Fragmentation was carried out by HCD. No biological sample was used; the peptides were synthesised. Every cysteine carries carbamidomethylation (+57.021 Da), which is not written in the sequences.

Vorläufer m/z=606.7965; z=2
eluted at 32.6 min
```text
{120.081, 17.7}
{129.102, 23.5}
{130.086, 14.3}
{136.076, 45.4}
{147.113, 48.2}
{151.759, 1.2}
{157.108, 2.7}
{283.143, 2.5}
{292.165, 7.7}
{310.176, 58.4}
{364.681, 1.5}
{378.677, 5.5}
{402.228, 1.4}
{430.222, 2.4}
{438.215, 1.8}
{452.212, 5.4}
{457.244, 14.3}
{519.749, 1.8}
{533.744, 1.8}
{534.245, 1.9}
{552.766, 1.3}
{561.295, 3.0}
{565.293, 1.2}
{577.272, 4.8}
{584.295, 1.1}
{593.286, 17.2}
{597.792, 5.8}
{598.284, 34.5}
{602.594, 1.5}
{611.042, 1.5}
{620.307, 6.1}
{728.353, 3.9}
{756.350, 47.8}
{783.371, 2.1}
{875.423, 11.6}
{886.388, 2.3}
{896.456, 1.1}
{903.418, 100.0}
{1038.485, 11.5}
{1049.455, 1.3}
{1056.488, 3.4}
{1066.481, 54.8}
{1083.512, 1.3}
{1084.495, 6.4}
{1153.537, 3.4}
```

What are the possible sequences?
RCLYYFYK
Match confidence: 99%

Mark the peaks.
* 120.081 = imm(F)
* 129.102 = y1-H2O
* 130.086 = y1-NH3
* 136.076 = imm(Y)
* 147.113 = y1
* 292.165 = y2-H2O
* 310.176 = y2
* 378.677 = b5^2
* 402.228 = a3
* 430.222 = b3
* 452.212 = b6^2
* 457.244 = y3
* 533.744 = b7^2
* 534.245 = b7^2 M+1
* 565.293 = a4
* 593.286 = b4
* 597.792 = precursor-H2O^2
* 598.284 = precursor-NH3^2
* 620.307 = y4
* 728.353 = a5
* 756.350 = b5
* 783.371 = y5
* 875.423 = a6
* 886.388 = b6-NH3
* 896.456 = y6
* 903.418 = b6
* 1038.485 = a7
* 1049.455 = b7-NH3
* 1056.488 = y7
* 1066.481 = b7

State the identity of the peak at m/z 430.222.
The ion b3 accounts for m/z 430.222: the first 3 residues (RCL), charge 1+.

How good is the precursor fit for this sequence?
The deviation from the calculated m/z of 606.7972 is -1.1 ppm.